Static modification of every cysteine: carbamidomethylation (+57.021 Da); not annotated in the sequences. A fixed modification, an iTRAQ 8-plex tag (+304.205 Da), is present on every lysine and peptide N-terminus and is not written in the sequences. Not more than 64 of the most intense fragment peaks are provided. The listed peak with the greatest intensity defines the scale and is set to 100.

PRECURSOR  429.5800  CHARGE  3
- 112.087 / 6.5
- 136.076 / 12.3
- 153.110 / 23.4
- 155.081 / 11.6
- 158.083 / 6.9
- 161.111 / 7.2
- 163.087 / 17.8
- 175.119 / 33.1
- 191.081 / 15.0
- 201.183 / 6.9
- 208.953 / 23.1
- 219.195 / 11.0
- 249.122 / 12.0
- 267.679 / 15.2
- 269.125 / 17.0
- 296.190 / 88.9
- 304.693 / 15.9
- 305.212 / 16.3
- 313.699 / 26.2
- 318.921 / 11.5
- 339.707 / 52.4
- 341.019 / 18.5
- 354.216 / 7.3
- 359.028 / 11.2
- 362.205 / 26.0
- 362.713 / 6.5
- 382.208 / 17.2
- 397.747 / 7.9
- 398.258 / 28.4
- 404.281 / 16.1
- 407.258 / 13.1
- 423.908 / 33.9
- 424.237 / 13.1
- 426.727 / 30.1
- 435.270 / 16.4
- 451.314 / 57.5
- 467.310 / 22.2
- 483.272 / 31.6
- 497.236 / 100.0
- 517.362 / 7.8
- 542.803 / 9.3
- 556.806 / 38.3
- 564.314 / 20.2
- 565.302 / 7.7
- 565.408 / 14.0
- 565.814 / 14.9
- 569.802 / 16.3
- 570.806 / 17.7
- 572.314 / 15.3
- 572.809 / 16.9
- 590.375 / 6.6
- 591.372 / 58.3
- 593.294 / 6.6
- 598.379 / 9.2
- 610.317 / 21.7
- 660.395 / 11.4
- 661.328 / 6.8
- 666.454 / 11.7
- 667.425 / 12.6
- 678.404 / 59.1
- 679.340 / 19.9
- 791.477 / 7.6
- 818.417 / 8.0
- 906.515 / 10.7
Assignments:
175.119 → y1 +R
435.270 → y3 +IF
564.314 → y4 +E
679.340 → y5 +D
304.693 → b2++ +FR
362.205 → b3++ +D
426.727 → b4++ +E
483.272 → b5++ +I
556.806 → b6++ +F
661.328 → y5-H2O
818.417 → y6-NH3
590.375 → b2-H2O
112.087 → imm. R-NH3
305.212 → intact tag
Shortlist:
* FRDEIFR - probable, 95%
Modified residues: only the fixed ones
Molecular formula: C52[13C]7H91N16[15N]O15
Calculated mass: 1285.7086 Da
Intensity explained: 21%
Bond coverage: 5 of 6
Protein match: PHD-type domain-containing protein (PHATRDRAFT_43759, B7FTD3)
Taxon: Phaeodactylum tricornutum
Neutral mass: 1285.718 Da

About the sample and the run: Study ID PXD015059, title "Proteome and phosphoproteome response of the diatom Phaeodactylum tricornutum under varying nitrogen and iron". The sample derives from Phaeodactylum tricornutum. Conditions of this sample: material: cells. For digestion, trypsin was used. What were the spectra measured on? LTQ Orbitrap Velos.